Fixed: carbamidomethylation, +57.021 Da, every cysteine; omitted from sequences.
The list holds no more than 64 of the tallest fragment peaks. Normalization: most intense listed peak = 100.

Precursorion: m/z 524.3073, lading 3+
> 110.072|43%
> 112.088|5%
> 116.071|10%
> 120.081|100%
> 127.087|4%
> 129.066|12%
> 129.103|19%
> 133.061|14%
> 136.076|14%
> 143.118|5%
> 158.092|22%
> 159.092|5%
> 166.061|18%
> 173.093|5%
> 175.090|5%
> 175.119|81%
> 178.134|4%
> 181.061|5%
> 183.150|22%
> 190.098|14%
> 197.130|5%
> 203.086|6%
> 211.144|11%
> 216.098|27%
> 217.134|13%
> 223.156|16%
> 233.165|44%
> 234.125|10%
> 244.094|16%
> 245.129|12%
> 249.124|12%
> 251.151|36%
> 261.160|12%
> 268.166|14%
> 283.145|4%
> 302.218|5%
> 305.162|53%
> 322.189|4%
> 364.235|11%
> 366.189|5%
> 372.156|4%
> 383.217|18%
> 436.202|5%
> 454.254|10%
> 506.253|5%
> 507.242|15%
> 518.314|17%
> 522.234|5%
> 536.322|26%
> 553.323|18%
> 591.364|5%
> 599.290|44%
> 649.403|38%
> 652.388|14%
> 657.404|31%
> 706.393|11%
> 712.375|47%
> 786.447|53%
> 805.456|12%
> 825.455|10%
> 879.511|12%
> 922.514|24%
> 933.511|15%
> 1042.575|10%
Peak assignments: 175.119 y1+ | 383.217 y3+ | 599.290 y5+ | 712.375 y6+ | 825.455 y7+ | 922.514 y8+ | 251.151 b2+ | 364.235 b3+ | 536.322 b5+ | 649.403 b6+ | 158.092 y1-NH3+ | 366.189 y3-NH3+ | 518.314 b5-H2O+ | 223.156 a2+ | 110.072 imm. H | 112.088 imm. R-NH3
Top hit: LHITALPILSEHAR
Posterior probability: 0.99
Modified residues: none | Error: +0.6 ppm | Intensity explained: 38% | Cleavages seen: 9 of 13 | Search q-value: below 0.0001 | Organism: Neurospora crassa | Residues whose order the peaks leave open: L1-H2, T4-A5, S10-E11, H12-A13

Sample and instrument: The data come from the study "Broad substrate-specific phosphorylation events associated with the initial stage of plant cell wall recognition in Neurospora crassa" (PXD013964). The sample analysed here came from Neurospora crassa. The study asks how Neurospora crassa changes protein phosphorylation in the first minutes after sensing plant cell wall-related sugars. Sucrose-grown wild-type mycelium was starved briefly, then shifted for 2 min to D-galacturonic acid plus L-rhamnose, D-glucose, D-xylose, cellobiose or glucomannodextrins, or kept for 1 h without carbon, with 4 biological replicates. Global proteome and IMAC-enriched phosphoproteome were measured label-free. The sample: strain: FGSC 2489; genotype: wild type; medium: Vogel's salts, pre-grown on 2% sucrose; treatment: D-galacturonic acid + L-rhamnose; dose: 1 mM each; time: 2 minute. The protease here was trypsin. Note that the instrument was Q Exactive.